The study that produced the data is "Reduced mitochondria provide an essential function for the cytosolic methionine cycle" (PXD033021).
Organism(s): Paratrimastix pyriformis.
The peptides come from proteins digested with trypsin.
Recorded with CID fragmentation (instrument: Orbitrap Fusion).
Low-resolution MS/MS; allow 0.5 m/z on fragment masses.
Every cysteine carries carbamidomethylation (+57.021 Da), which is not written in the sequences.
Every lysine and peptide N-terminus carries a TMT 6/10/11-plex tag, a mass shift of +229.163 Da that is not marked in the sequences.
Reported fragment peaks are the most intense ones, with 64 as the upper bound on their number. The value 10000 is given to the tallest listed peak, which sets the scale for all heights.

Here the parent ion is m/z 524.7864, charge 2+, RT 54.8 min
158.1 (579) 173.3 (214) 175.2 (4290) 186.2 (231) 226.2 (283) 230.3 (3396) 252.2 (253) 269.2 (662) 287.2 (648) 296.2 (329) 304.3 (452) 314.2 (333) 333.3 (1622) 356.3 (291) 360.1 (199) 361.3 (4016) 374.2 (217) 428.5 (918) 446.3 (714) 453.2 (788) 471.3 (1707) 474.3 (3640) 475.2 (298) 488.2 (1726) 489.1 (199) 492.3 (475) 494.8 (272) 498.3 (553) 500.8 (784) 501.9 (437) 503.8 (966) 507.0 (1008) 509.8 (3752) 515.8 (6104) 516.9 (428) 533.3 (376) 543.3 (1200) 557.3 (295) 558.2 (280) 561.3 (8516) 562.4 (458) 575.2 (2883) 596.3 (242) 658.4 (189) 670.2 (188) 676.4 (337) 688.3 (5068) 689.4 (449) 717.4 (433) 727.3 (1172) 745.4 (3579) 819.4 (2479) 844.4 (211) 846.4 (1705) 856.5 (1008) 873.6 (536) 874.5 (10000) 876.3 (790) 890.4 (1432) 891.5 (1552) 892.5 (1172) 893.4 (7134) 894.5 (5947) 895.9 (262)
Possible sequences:
1. MLSPSER [very strong, 99%]
Formula: C41[13C]4H78N11[15N]O14S
Calculated monoisotopic mass: 1047.5586 Da
Explained intensity: 62%
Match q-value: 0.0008
Neutral mass: 1047.558 Da
Residues the ladder does not order: none
Interpreted peaks: 158.1 [y1-NH3], 175.2 [y1], 287.2 [y2-NH3], 304.3 [y2], 333.3 [a1], 361.3 [b1], 374.2 [y3-NH3], 446.3 [a2], 471.3 [y4-NH3], 474.3 [b2], 475.2 [b2 iso1], 488.2 [y4], 489.1 [y4 iso1], 515.8 [p-H2O++], 533.3 [a3], 543.3 [b3-H2O], 557.3 [y5-H2O], 561.3 [b3], 562.4 [b3 iso1], 575.2 [y5], 658.4 [b4], 670.2 [y6-H2O], 688.3 [y6], 689.4 [y6 iso1], 717.4 [a5], 727.3 [b5-H2O], 745.4 [b5], 846.4 [a6], 856.5 [b6-H2O], 874.5 [b6]